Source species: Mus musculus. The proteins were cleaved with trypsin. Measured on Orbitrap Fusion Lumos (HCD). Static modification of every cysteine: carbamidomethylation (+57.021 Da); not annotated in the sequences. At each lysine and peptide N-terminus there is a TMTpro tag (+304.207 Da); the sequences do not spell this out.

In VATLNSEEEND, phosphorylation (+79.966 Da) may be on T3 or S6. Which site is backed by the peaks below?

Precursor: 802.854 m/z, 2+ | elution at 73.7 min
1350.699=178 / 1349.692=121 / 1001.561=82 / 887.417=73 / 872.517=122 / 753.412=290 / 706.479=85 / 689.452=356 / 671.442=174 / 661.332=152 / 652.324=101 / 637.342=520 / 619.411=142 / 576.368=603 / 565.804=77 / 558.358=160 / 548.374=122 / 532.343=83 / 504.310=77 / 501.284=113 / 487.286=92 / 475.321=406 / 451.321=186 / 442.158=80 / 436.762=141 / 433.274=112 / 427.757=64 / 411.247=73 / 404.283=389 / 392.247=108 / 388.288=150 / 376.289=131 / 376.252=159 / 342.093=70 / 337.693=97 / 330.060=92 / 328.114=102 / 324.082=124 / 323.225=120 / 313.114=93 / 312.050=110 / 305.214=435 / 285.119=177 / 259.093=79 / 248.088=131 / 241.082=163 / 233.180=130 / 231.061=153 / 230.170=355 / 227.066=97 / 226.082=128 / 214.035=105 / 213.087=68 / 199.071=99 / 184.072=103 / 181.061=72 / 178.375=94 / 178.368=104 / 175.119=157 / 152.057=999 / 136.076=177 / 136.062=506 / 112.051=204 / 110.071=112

So it is S6: VATLNS(ph)EEEND. Evidence: b3 at 576.368 and b4 at 689.452. Fits S6. Does not fit T3.

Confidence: 99%
Peak identities:
| m/z | ion |
|---|---|
| 576.368 | b3 |
| 305.214 | cleaved tag |
| 475.321 | b2 |
| 404.283 | b1 |
| 689.452 | b4 |
| 671.442 | b4-18 |
| 558.358 | b3-18 |
| 231.061 | y2-17 |
| 376.289 | a1 |
| 248.088 | y2 |
| 872.517 | b6-98 |
| 548.374 | a3 |
| 1001.561 | b7-98 |